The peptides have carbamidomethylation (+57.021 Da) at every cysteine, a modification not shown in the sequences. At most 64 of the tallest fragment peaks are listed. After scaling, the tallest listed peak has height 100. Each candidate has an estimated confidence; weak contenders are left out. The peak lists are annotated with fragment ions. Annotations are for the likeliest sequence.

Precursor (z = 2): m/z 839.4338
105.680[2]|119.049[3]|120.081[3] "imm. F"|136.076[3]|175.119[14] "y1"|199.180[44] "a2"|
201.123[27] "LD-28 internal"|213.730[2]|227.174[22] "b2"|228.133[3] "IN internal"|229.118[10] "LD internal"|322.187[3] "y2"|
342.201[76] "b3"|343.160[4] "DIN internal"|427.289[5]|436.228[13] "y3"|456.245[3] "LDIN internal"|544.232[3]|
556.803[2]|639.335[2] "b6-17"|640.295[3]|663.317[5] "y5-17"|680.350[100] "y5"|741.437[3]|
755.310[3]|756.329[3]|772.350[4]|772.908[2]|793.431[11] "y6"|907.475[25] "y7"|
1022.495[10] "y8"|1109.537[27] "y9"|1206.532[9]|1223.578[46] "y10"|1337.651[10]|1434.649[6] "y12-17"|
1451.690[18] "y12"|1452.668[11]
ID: ILDINSDNLPFNFR
Estimated probability: 0.99
Alternative assignments: none
Chemical formula: C76H116N20O23 | Monoisotopic mass: 1676.8522 Da | Backbone bonds with an ion: 11 of 13 | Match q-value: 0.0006 | Protein: THH1/TOM1/TOM3 domain-containing protein (DDB_G0292988, Q54CF9) | Species: Dictyostelium discoideum | Measured neutral mass: 1676.853 Da

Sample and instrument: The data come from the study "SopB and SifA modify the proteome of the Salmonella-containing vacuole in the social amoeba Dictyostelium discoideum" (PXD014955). The study's record names Dictyostelium discoideum and Salmonella enterica subsp. enterica serovar Typhimurium str. 14028S. Sample conditions: fraction: gel slice 1. Digestion of the proteins employed trypsin. The fragmentation method was HCD, and the measurements were made on Q Exactive.